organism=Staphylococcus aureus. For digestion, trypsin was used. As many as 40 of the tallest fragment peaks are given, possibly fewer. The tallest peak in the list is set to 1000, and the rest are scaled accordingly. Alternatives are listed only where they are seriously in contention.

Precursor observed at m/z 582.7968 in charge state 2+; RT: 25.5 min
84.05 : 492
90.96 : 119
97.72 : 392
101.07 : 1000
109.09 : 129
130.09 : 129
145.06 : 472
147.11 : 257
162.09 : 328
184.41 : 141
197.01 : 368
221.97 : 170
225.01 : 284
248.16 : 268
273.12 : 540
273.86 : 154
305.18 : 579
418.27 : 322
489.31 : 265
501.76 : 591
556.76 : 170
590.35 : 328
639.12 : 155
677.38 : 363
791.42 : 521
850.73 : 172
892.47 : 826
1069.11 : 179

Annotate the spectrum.
84.05 imm(Q-NH3)
101.07 imm(Q)
130.09 y1-NH3
145.06 b2
147.11 y1
248.16 y2
273.12 b3
305.18 y3
418.27 y4
489.31 y5
501.76 y10-H2O(2+)
590.35 y6
677.38 y7
791.42 y8
892.47 y9

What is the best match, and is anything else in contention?
SGQTNSTALGTK, 0.99

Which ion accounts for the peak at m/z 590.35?
m/z 590.35 is y6: the last 6 residues (TALGTK), charge 1+.

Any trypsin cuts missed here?
It has none.

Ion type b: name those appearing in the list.
b2 and b3.